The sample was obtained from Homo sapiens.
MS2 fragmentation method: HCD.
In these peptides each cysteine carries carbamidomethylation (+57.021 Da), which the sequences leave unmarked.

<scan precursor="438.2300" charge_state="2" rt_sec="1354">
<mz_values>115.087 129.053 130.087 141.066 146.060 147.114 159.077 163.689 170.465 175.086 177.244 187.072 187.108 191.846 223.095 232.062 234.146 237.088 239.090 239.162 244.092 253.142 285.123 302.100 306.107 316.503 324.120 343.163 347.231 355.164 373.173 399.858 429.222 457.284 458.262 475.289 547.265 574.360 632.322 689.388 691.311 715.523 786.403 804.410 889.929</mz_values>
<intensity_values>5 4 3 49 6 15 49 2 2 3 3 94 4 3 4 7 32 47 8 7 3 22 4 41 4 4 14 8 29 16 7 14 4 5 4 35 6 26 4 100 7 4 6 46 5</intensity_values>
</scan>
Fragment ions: y1 +K at 147.114, y2 +S at 234.146, y3 +L at 347.231, y4 +Q at 475.289, y5 +V at 574.360, y6 +D at 689.388, y7 +D at 804.410, b2 +AD at 187.072, b3 +D at 302.100, y1-NH3 at 130.087, y4-H2O at 457.284, y4-NH3 at 458.262, y7-H2O at 786.403, a2 at 159.077, prec-H2O++ at 429.222, int(DVQ) at 343.163
ID: ADDVQLSK [99%]
PTMs: none
Chemical formula: C36H62N10O15
Calculated monoisotopic mass: 874.4396 Da
Matched intensity: 65%
Protein match: Basal cell adhesion molecule (BCAM, P50895)
Precursor neutral mass: 874.445 Da
Order not shown by the fragments: none